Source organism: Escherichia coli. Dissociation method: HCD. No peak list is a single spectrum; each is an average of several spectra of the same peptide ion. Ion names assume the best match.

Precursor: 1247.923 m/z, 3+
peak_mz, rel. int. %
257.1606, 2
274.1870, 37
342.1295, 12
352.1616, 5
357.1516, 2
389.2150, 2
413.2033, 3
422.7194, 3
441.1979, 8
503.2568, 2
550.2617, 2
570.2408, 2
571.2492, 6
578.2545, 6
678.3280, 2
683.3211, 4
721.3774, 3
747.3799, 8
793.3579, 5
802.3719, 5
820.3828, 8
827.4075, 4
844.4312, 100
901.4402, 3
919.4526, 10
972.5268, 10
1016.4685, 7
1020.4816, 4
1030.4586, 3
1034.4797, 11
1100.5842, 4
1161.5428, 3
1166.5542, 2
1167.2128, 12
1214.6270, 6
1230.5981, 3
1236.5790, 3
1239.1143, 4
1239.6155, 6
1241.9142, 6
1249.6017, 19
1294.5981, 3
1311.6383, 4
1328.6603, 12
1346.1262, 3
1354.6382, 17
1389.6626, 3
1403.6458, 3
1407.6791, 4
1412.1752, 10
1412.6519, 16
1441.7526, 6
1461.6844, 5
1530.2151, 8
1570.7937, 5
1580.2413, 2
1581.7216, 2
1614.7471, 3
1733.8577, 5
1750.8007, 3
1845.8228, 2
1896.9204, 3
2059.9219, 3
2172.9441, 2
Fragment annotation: y2 (274.19) | y3 (389.22) | y4 (503.26) | y6 (747.38) | y7 (844.43) | y7^2 (422.72) | y8 (972.53) | y9 (1100.58) | y10 (1214.63) | y11 (1328.66) | y12 (1441.75) | y12^2 (721.38) | y13 (1570.79) | y14 (1733.86) | y15 (1896.92) | y21^2 (1354.64) | y23^2 (1461.68) | y24^2 (1530.22) | y28^3 (1167.21) | b6 (683.32) | b7 (820.38) | b8 (919.45) | b9 (1034.48) | b11 (1294.60) | b12 (1407.68) | b13 (1581.72) | b15 (1845.82) | y2-17 (257.16) | y7-17 (827.41) | y11-17 (1311.64) | y21-17^2 (1346.13) | y22-17^2 (1403.65) | b7-18 (802.37) | b8-18 (901.44) | b9-18 (1016.47) | b12-18 (1389.66) | p-18^3 (1241.91) | internal-PDE (342.13) | internal-HVD (352.16) | internal-NNQ (357.15) | internal-PDEV (441.20) | internal-PPFND (571.25) | internal-PDEVH (578.25)
Proposed sequence: EIPDEVHVDPYLC(pam)TYYYEINNQKPPFNDVR (prob. 99%)
Modifications: propionamide on C13; Monoisotopic mass: 3740.7457 Da; Intensity explained: 79%; Cleavages seen: 21 of 29; Order not fixed by the main ion series: E1-I2, P3-V6, P10-Y11, T14-Y15, P25-F26, V29-R30